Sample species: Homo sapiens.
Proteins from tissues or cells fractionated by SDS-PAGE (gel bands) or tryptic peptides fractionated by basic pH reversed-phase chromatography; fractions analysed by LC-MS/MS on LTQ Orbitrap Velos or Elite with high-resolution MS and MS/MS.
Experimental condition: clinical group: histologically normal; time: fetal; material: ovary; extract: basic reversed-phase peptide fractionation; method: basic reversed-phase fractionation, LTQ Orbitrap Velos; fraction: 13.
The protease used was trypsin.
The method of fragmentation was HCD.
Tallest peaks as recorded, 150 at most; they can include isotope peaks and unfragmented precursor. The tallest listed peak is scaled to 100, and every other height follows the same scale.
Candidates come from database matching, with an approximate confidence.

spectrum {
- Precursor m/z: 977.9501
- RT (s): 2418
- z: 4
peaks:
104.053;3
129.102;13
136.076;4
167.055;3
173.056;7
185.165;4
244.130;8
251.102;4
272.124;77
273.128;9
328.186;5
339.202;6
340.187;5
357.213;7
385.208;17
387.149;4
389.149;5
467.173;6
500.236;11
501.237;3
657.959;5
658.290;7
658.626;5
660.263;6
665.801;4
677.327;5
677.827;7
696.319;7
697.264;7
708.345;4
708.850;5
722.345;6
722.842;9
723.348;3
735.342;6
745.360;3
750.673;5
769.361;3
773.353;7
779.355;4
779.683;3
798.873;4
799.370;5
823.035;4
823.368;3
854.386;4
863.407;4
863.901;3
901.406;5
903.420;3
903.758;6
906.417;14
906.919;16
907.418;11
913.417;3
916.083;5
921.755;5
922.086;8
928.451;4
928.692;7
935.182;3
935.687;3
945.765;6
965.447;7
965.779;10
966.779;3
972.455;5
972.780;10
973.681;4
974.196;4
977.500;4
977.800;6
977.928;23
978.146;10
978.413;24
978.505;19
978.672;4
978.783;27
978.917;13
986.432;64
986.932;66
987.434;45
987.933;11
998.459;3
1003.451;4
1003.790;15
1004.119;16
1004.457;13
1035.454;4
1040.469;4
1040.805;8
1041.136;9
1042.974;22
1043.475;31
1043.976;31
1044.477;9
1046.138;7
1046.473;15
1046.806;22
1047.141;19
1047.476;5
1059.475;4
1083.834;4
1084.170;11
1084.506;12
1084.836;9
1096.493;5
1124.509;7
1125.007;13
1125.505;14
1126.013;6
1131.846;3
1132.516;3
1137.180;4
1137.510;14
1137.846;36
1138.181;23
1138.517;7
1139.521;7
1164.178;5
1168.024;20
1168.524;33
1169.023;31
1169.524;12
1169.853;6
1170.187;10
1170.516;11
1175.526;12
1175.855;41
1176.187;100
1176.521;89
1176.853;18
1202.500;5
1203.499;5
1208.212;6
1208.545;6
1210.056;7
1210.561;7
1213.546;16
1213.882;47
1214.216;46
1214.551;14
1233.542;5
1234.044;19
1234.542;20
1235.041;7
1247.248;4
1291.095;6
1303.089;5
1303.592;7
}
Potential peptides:
1. GDVLDC(cam)LQDGEKIMSYIC(cam)SQQDTLSNKITEC(cam)C(cam)K, probability 0.99
PTMs: carbamidomethylation on C6, carbamidomethylation on C18, carbamidomethylation on C31 and carbamidomethylation on C32
Chemical formula: C159H262N44O60S5
Monoisotopic mass: 3907.7406 Da
From protein: Alpha-fetoprotein (AFP, P02771)
Residues: 272-304
Organism: Homo sapiens
Fragment ions: 104.053 immonium M; 129.102 y1-H2O; 136.076 immonium Y; 173.056 b2; 244.130 a3; 272.124 b3; 273.128 b3 M+1; 328.186 int. DVL; 357.213 a4; 385.208 b4; 389.149 int. LDC(cam); 467.173 y3; 500.236 b5; 501.237 b5 M+1; 657.959 y16^3; 658.290 y16^3 M+1; 658.626 y16^3 M+2; 660.263 b6; 665.801 b12^2; 677.327 y11^2; 677.827 y11^2 M+1; 697.264 y5; 722.345 b13^2; 722.842 b13^2 M+1; 723.348 b13^2 M+2; 745.360 a7; 773.353 b7; 779.355 b14-NH3^2; 798.873 y13^2; 799.370 y13^2 M+1; 854.386 y14-NH3^2; 901.406 b8; 906.417 y15^2; 906.919 y15^2 M+1; 907.418 y15^2 M+2; 973.681 parent-NH3^4; 986.432 y16^2; 986.932 y16^2 M+1; 987.434 y16^2 M+2; 987.933 y16^2 M+3; 1003.451 y25^3; 1003.790 y25^3 M+1; 1004.119 y25^3 M+2; 1004.457 y25^3 M+3; 1035.454 y8-NH3; 1040.469 b18-H2O^2; 1042.974 y17^2; 1043.475 y17^2 M+1; 1043.976 y17^2 M+2; 1044.477 y17^2 M+3; 1046.138 y26^3; 1046.473 y26^3 M+1; 1046.806 y26^3 M+2; 1047.141 y26^3 M+3; 1083.834 y27^3; 1084.170 y27^3 M+1; 1084.506 y27^3 M+2; 1084.836 y27^3 M+3; 1124.509 y18^2; 1125.007 y18^2 M+1; 1125.505 y18^2 M+2; 1126.013 y18^2 M+3; 1137.180 y28^3; 1137.510 y28^3 M+1; 1137.846 y28^3 M+2; 1138.181 y28^3 M+3; 1168.024 y19^2; 1168.524 y19^2 M+1; 1169.023 y19^2 M+2; 1169.524 y19^2 M+3; 1175.526 y29^3; 1175.855 y29^3 M+1; 1176.187 y29^3 M+2; 1176.521 y29^3 M+3; 1202.500 b11; 1203.499 b11 M+1; 1233.542 y20^2; 1303.592 parent^3